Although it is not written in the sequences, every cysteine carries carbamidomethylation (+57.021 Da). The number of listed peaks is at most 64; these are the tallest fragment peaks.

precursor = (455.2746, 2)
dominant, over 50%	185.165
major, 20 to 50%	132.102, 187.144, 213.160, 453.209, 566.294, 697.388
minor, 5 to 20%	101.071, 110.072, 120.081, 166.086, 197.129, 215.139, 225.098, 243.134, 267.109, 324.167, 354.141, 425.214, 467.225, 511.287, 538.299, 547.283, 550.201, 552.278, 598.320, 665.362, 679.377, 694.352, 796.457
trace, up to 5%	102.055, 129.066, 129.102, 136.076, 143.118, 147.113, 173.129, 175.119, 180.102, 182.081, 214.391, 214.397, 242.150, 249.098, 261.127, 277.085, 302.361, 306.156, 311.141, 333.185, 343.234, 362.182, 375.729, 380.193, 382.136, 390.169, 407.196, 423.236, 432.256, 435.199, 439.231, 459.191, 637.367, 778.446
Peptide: LVVSHEIL - 0.70; else LVVSHEII - 0.30
I/L variants: identical fragment masses.
Peak annotations (first sequence):
* 132.10 = y1
* 511.29 = y4
* 598.32 = y5
* 697.39 = y6
* 796.46 = y7
* 213.16 = b2
* 665.36 = b6
* 333.19 = b6++
* 778.45 = b7
* 679.38 = y6-H2O
* 185.17 = a2
* 637.37 = a6
* 215.14 = internal EI-CO
* 225.10 = internal SH
* 243.13 = internal EI
* 249.10 = internal HE-H2O
* 267.11 = internal HE
* 306.16 = internal VSH-H2O
* 324.17 = internal VSH
* 354.14 = internal SHE
* 362.18 = internal HEI-H2O
* 380.19 = internal HEI
* 423.24 = internal VVSH
* 453.21 = internal VSHE
* 467.23 = internal SHEI
* 102.06 = E immonium
* 110.07 = H immonium

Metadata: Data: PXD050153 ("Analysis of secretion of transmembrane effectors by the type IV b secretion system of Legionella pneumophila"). The biological source of the sample is Legionella pneumophila. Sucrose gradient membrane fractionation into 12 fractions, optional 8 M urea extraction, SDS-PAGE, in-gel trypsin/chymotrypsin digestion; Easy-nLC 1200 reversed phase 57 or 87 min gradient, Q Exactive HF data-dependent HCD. The protease used was trypsin. Fragmentation mode: HCD.